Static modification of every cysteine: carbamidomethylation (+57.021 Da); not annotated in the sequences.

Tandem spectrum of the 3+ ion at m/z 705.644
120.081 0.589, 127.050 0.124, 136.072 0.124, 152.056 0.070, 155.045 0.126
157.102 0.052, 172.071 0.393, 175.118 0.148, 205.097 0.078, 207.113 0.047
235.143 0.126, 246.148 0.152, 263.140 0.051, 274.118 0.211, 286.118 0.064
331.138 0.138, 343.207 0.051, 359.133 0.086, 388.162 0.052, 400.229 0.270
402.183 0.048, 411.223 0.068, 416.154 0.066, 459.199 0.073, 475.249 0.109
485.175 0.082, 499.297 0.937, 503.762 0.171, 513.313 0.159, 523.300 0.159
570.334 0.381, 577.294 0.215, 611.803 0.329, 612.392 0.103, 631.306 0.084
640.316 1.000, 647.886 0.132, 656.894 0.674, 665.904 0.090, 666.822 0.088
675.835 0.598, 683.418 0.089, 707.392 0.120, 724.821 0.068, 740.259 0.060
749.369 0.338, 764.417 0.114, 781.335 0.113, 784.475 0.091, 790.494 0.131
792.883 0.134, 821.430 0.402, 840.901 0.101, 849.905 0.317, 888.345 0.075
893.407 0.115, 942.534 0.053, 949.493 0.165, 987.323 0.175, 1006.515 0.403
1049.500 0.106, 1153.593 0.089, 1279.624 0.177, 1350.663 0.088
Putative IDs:
  GNFGGSFAGS(ph)FGGAGGHAPGVAR - confident
Modifications: phosphorylation on S10; Molecular formula: C89H128N29O30P; Monoisotopic mass: 2113.9120 Da; Bonds covered: 11 of 22; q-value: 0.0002; Species: Homo sapiens; Order not shown by the fragments: G1-N2, F3-F7, A8-S10, G13-A14, P19-A22
Labelled peaks:
120.081	immonium F
155.045	b2-NH3
172.071	b2
175.118	y1
205.097	FG internal
359.133	b4-NH3
411.223	y9(2+)
416.154	b5-NH3
475.249	y11(2+)
499.297	y5
503.762	y12(2+)
570.334	y6
577.294	y13(2+)
611.803	y14-H3PO4(2+)
640.316	y15-H3PO4(2+)
675.835	y16-H3PO4(2+)
707.392	y7
724.821	y16(2+)
749.369	y17-H3PO4(2+)
764.417	y8
792.883	y18-H3PO4(2+)
821.430	y9
849.905	y20-H3PO4(2+)
949.493	y11
1006.515	y12
1153.593	y13
1279.624	y15-H3PO4
1350.663	y16-H3PO4

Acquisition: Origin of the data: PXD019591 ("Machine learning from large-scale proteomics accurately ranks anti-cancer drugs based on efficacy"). The sample was sourced from Homo sapiens. Conditions of this sample: material: cancer cell line. Digestion: trypsin. Instrument = Q Exactive Plus.